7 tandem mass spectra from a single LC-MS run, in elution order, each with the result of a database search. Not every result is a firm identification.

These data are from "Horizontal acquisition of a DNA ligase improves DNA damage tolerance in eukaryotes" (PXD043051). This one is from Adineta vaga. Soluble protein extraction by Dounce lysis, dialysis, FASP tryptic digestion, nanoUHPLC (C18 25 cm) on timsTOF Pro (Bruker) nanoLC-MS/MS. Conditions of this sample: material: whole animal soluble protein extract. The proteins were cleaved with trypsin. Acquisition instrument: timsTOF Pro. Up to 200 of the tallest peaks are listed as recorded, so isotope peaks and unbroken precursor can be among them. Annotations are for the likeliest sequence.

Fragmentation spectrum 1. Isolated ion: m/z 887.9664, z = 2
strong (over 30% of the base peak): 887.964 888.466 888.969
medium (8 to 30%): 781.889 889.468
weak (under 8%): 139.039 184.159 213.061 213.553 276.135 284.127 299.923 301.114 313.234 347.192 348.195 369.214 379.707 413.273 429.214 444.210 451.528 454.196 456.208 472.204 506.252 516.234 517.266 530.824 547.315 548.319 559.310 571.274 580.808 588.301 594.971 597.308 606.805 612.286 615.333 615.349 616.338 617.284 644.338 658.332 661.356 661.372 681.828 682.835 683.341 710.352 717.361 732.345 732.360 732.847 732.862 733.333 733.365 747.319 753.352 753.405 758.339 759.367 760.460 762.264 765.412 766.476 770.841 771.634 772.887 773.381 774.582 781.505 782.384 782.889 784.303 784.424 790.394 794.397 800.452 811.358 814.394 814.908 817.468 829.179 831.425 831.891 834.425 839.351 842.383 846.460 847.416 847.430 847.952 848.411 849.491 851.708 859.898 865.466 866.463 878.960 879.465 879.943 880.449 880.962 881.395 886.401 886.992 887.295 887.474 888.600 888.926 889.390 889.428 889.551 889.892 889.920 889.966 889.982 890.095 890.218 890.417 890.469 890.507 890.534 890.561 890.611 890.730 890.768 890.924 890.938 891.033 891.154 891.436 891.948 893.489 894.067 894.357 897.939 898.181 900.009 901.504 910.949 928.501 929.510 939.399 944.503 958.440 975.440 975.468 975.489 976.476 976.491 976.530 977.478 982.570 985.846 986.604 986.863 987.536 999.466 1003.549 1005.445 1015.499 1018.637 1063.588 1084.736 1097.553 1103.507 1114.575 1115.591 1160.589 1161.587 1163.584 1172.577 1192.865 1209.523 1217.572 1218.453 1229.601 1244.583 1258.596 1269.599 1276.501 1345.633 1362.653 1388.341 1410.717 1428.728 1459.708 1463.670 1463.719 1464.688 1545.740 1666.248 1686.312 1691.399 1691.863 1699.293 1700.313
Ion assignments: 347.19: y3 +AEK, 547.32: y5 +SL, 661.36: y6 +N, 790.39: y7 +E, 847.43: y8 +G, 975.47: y9 +Q, 1160.59: y10 +K[+57.0215], 580.81: y10^2, 1362.65: y12 +SD, 681.83: y12^2, 1463.72: y13 +T, 732.36: y13^2, 781.89: y14^2 +V, 831.43: y15^2 +V, 413.27: b4, 615.33: b6 +SD, 800.45: b7 +K[+57.0215], 928.50: b8 +Q, 1114.58: b10 +GE, 658.33: b12^2 +NS, 1428.73: b13 +L, 814.91: b15^2 +AE, 644.34: y6-17, 958.44: y9-17, 1258.60: y11-17, 1345.63: y12-17, 1545.74: y14-17, 772.89: y14-18^2, 1097.55: b10-17, 1410.72: b13-18, 878.96: prec-18^2, 879.47: prec-17^2, 887.96: prec^2, 301.11: internal GEN, 444.21: internal ENSL, 348.20: y3 13C, 732.86: y13^2 13C, 782.38: y14^2 13C, 782.89: y14^2 13C2, 888.47: prec^2 13C, 888.97: prec^2 13C2, 889.47: prec^2 13C3, 976.48: y9 13C, 1161.59: y10 13C
Assignment: LVVTSDK[+57.0215]QGENSLAEK 0.75

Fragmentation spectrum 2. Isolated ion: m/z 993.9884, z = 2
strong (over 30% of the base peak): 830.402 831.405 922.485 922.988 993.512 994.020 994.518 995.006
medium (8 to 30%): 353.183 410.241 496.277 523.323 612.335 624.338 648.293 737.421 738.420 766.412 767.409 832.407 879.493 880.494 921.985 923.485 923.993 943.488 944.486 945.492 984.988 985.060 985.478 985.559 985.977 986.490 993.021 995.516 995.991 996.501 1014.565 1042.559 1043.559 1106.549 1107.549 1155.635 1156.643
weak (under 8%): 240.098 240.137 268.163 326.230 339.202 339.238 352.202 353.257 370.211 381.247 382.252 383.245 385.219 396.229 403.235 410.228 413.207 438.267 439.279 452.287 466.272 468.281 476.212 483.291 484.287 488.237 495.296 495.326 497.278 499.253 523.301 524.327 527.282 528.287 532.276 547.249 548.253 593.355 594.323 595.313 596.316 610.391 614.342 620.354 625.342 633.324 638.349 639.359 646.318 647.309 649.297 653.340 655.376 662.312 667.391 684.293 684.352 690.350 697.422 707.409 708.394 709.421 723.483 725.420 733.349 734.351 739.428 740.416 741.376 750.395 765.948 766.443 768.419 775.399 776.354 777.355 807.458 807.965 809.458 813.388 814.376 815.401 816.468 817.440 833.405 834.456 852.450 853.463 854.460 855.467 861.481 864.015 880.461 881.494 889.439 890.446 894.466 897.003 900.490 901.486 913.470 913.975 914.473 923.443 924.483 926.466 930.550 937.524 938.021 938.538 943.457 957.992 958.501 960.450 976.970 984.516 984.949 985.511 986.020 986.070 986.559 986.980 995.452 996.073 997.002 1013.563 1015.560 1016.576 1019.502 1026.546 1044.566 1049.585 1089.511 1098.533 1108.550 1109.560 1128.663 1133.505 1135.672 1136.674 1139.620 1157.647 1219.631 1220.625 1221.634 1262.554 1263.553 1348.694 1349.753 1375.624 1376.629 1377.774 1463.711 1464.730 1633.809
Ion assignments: no ion series assigned
Assignment: unidentified

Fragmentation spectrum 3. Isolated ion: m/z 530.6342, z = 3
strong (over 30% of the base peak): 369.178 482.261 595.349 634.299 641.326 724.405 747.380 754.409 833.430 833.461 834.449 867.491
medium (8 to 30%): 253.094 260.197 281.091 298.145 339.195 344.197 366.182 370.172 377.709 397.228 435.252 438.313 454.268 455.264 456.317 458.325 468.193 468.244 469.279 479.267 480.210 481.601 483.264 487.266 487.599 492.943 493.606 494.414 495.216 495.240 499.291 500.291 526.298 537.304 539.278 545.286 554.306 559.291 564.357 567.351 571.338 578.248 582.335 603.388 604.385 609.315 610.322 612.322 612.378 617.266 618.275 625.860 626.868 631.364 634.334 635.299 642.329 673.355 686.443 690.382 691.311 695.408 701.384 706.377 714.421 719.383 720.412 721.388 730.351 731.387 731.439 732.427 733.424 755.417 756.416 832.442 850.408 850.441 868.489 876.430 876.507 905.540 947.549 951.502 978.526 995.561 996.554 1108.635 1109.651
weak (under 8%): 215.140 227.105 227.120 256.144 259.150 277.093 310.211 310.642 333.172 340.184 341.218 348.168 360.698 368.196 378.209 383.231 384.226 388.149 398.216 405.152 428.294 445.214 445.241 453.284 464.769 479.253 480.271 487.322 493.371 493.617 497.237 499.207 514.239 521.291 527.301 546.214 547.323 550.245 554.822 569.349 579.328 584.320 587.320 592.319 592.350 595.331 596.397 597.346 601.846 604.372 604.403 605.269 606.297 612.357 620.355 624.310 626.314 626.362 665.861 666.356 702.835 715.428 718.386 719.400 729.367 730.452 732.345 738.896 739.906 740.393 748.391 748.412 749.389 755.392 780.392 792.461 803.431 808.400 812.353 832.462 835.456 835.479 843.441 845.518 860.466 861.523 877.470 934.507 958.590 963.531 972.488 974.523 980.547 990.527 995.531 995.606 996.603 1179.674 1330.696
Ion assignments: 526.30: y4, 641.33: y5 +D, 754.41: y6 +L, 377.71: y6^2, 867.49: y7 +I, 995.56: y8 +Q, 1108.64: y9 +L, 554.82: y9^2, 1179.67: y10 +A, 625.86: y11^2 +A, 690.38: y12^2 +E, 492.94: y13^3 +P, 340.18: b3 +IPE, 482.26: b5 +AA, 595.35: b6 +L, 978.53: y8-17, 706.38: b7-17, 454.27: a5, 567.35: a6, 369.18: internal PEAA, 384.23: internal AALQ, 495.22: internal DHVE[+14.0157], 610.32: internal PEAALQ, 378.21: y6^2 13C, 483.26: b5 13C, 527.30: y4 13C, 626.36: y11^2 13C, 642.33: y5 13C, 755.42: y6 13C, 756.42: y6 13C2, 868.49: y7 13C
Assignment: IPEAALQILDHVE[+14.0157]K 0.80

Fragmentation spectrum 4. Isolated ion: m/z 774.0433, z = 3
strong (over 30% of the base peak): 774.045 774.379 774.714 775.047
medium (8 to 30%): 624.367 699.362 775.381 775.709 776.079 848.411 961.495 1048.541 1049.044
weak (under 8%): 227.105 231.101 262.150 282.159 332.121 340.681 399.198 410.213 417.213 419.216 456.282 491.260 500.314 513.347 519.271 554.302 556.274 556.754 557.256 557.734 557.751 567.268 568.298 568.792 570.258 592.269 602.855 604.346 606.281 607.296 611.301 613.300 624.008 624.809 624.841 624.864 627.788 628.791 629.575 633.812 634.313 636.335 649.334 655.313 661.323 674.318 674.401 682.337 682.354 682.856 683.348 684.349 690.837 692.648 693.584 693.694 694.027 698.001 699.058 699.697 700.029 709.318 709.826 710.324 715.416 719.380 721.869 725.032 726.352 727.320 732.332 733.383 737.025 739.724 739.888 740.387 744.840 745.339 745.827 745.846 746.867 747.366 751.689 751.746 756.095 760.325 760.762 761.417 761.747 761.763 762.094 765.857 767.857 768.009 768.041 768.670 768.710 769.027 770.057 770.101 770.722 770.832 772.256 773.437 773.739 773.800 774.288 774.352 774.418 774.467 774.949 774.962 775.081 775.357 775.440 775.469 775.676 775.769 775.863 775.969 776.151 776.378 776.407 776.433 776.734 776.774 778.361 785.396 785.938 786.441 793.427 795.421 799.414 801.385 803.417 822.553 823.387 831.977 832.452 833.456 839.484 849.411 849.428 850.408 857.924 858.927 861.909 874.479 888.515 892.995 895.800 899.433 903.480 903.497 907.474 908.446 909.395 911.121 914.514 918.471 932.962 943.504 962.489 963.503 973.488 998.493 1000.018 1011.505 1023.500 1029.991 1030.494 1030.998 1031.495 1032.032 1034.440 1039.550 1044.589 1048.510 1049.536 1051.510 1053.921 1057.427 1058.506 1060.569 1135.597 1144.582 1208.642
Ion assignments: 262.15: y2 +SR, 606.28: y5 +TQD, 719.38: y6 +L, 832.45: y7 +I, 903.50: y8 +A, 1208.64: y11 +AAY, 932.96: y17^2, 556.75: b9^2, 592.27: b10^2 +A, 627.79: b11^2 +A, 709.32: b12^2 +Y, 744.84: b13^2 +A, 801.39: b14^2 +I, 857.92: b15^2 +L, 908.45: b16^2 +T, 1029.99: b18^2 +QD, 1048.54: y9-18, 778.36: b6-17, 909.40: b7-17, 899.43: b16-18^2, 768.04: prec-18^3, 774.05: prec^3, 557.26: b9^2 13C, 709.83: b12^2 13C, 710.32: b12^2 13C2, 745.34: b13^2 13C, 745.85: b13^2 13C2, 774.38: prec^3 13C, 774.71: prec^3 13C2, 775.05: prec^3 13C3, 833.46: y7 13C, 1030.49: b18^2 13C, 1031.00: b18^2 13C2, 1031.50: b18^2 13C3, 1049.54: y9-18 13C
Assignment: C[+39.9949]RRPEIMADAAYAILTQDSR 0.35

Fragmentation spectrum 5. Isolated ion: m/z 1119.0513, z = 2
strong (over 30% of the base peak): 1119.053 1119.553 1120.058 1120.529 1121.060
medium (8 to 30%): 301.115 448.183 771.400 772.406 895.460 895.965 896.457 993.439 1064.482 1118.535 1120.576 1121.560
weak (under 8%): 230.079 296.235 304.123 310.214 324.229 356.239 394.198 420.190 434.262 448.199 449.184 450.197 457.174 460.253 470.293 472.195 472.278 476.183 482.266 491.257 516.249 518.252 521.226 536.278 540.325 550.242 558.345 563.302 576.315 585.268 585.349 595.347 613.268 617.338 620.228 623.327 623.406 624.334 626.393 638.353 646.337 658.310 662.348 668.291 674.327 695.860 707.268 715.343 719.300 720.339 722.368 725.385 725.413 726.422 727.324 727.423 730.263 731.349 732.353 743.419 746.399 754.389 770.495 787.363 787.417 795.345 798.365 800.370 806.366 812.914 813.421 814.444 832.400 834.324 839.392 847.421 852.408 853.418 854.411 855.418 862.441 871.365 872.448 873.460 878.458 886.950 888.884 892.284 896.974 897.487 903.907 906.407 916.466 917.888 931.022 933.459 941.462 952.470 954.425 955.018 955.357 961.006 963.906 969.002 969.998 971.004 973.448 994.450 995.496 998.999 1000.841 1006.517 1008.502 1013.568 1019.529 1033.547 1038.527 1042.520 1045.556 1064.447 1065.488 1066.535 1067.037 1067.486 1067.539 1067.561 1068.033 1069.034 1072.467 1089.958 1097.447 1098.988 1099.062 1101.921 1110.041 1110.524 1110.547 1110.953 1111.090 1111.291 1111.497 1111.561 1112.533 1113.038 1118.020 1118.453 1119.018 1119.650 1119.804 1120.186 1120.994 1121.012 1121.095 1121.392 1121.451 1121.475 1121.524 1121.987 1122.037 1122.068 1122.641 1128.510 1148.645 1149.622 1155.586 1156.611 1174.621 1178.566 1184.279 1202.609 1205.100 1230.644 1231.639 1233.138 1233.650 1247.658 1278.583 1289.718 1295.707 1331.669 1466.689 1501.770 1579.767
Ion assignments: no ion series assigned
Assignment: unknown

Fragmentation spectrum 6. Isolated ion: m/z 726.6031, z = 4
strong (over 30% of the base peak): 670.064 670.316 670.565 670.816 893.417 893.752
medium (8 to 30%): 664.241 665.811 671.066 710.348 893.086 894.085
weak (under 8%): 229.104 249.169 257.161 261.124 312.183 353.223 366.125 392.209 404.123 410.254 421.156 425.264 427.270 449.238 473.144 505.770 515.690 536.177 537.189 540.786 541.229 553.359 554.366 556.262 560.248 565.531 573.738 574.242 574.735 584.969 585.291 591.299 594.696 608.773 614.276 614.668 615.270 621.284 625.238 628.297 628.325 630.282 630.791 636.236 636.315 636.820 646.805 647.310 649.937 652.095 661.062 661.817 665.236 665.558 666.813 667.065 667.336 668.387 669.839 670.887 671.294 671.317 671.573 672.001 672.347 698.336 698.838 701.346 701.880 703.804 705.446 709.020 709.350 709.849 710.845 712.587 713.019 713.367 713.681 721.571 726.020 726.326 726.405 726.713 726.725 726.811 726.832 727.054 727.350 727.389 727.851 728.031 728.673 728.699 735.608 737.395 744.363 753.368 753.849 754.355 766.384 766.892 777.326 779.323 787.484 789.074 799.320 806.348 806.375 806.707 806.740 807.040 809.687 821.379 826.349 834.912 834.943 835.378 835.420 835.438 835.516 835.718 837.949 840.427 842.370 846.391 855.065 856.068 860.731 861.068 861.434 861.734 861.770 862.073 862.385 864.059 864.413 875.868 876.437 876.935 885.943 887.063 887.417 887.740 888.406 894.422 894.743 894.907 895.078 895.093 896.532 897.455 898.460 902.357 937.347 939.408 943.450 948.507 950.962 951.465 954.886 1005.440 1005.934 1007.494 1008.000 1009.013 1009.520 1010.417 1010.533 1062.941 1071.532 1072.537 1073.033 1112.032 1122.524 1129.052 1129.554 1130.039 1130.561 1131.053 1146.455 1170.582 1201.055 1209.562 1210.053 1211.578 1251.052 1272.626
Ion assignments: 312.18: y2 +HR, 425.26: y3 +L, 553.36: y4 +K, 668.39: y5 +D, 392.21: y6^2 +D, 897.46: y7 +N, 449.24: y7^2, 1010.53: y8 +L, 505.77: y8^2, 1170.58: y9 +C[+57.0215], 744.36: y12^2 +LFG, 585.29: y14^3 +T[+27.9949]H, 950.96: y15^2 +M[+15.9949], 1007.49: y16^2 +I, 672.00: y16^3, 1071.53: y17^2 +Q, 1129.05: y18^2 +D, 806.38: y19^3 +C[+57.0215], 860.73: y20^3 +Y, 893.09: y21^3 +P, 647.31: b5, 766.38: y6-17, 1209.56: y10-18, 554.37: y4 13C, 806.71: y19^3 13C, 807.04: y19^3 13C2, 861.07: y20^3 13C, 893.42: y21^3 13C, 893.75: y21^3 13C2, 894.09: y21^3 13C3, 898.46: y7 13C, 951.47: y15^2 13C, 1129.55: y18^2 13C
Assignment: LIPYC[+57.0215]DQIM[+15.9949]T[+27.9949]HLFGC[+57.0215]LNDDKLHR 0.45; alternatively LIPYC[+57.0215]DQIMT[+27.9949]H[+15.9949]LFGC[+57.0215]LNDDKLHR 0.10; alternatively [+27.9949]-LIPYC[+57.0215]DQIM[+15.9949]THLFGC[+57.0215]LNDDKLHR 0.10; alternatively LIP[+15.9949]YC[+57.0215]DQIMT[+27.9949]HLFGC[+57.0215]LNDDKLHR 0.05

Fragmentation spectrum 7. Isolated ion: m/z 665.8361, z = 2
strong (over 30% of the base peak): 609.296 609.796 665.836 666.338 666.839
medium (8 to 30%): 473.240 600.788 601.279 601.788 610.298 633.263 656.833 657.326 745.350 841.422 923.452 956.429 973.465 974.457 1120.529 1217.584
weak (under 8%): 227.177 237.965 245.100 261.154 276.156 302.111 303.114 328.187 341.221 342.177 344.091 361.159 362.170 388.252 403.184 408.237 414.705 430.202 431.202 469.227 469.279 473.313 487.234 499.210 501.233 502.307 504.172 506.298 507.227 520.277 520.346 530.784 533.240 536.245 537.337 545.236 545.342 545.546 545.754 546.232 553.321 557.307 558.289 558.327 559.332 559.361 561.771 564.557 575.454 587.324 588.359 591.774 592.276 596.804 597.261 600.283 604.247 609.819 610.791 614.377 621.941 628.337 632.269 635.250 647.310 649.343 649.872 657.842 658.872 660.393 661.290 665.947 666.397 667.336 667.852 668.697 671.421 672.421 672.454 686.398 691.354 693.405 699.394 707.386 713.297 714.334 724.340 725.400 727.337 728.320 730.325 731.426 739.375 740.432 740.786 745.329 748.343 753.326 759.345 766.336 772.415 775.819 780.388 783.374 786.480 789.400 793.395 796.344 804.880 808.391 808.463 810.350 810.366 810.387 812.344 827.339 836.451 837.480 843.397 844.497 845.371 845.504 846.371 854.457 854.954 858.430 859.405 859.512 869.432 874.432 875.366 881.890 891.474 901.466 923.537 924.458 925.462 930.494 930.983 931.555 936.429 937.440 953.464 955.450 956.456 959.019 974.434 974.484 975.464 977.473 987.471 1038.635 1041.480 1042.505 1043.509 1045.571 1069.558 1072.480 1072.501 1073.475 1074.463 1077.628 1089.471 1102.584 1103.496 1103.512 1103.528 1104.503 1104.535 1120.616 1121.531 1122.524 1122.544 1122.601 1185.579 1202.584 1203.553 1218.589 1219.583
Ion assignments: 261.15: y2 +NK, 545.24: y4 +D[+21.9819]F, 632.27: y5 +S, 745.35: y6 +L, 858.43: y7 +L, 973.47: y8 +D, 487.23: y8^2, 1120.53: y9 +F, 1217.58: y10 +P, 609.30: y10^2, 473.24: b4, 923.45: b8, 727.34: y6-18, 728.32: y6-17, 955.45: y8-18, 956.43: y8-17, 1103.51: y9-17, 600.28: y10-18^2, 600.79: y10-17^2, 656.83: prec-18^2, 657.33: prec-17^2, 665.84: prec^2, 227.18: internal LL, 609.80: y10^2 13C, 610.30: y10^2 13C2, 666.34: prec^2 13C, 666.84: prec^2 13C2, 667.34: prec^2 13C3, 924.46: b8 13C, 925.46: b8 13C2, 956.46: y8-18 13C, 1121.53: y9 13C, 1122.54: y9 13C2, 1218.59: y10 13C, 1219.58: y10 13C2
Assignment: LPFDLLSDFNK + a sodium ion in place of a proton (+21.982 Da) (site open) 0.90